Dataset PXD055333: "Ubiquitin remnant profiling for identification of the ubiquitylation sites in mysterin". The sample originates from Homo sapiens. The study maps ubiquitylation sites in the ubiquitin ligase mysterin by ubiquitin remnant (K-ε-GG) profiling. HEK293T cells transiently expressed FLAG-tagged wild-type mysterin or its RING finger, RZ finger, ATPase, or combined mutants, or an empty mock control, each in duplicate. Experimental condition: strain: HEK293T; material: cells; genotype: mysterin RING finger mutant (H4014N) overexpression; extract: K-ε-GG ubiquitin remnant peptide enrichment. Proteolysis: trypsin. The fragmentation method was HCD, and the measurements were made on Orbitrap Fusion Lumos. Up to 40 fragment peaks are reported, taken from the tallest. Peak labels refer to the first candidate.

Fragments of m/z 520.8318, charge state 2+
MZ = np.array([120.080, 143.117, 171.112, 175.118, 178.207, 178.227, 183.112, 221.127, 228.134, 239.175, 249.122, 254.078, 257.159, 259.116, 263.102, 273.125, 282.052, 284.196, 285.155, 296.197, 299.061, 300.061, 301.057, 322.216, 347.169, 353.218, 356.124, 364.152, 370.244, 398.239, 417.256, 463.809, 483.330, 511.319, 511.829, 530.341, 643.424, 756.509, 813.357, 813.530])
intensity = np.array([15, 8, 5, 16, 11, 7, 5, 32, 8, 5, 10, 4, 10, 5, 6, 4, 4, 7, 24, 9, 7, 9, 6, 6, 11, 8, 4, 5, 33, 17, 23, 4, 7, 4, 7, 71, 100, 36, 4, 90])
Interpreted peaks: int. GL-CO 143.117 | int. GL 171.112 | y1 175.118 | b3 228.134 | a4 257.159 | int. LGL 284.196 | b4 285.155 | y4^2 322.216 | y5-NH3^2 370.244 | b5 398.239 | y2 417.256 | y7^2 463.809 | a6 483.330 | b6 511.319 | precursor-H2O^2 511.829 | y3 530.341 | y4 643.424 | y5 756.509 | y6 813.530
Hits:
* GGLGLILK[GG]R (0.99)
Mods: a diglycine remnant of ubiquitin on K8
Elemental formula: C46H85N15O12
Calculated mass: 1039.6502 Da
Matched intensity: 74%
Bond coverage: 7 of 8
Organism: Homo sapiens
Measured neutral mass: 1039.649 Da